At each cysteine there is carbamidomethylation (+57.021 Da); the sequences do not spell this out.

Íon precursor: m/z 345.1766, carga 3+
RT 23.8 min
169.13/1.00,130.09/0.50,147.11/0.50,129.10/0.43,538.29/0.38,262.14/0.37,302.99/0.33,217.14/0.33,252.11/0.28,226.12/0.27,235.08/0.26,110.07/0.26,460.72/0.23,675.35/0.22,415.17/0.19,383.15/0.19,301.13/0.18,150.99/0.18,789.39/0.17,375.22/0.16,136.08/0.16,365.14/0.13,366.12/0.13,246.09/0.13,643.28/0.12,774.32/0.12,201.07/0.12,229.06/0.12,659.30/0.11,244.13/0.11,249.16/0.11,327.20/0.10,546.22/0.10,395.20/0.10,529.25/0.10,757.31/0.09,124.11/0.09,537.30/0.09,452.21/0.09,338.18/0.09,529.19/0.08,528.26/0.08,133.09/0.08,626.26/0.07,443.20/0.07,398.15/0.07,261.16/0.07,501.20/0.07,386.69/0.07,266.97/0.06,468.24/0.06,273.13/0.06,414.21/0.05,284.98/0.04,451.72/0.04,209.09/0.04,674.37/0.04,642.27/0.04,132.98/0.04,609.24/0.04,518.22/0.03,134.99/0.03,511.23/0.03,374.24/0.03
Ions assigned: 147.11 is y1 +K, 262.14 is y2 +N(deam), 375.22 is y3 +I, 538.29 is y4 +Y, 675.35 is y5 +H, 338.18 is y5(2+), 789.39 is y6 +N, 395.20 is y6(2+), 460.72 is y7(2+) +M, 659.30 is b5, 129.10 is y1-18, 130.09 is y1-17, 244.13 is y2-18, 452.21 is y7-17(2+), 642.27 is b5-17, 217.14 is a2, 383.15 is internal MNH, 414.21 is internal HYI, 415.17 is internal NHY, 546.22 is internal MNHY, 110.07 is Imm-H, 136.08 is Imm-Y
Match: LMNHYIN(deam)K 99%
Mods: deamidation on N7; Elemental formula: C46H72N12O13S; Error: +1.7 ppm; Cleavages seen: 7 of 7; From protein: Protein Z-dependent protease inhibitor (SERPINA10, Q9UK55); Protein positions: 204-211; Taxon: Homo sapiens; Precursor neutral mass: 1032.508 Da

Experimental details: The sample was taken from Homo sapiens. Protease used: trypsin. Ion dissociation was performed by HCD.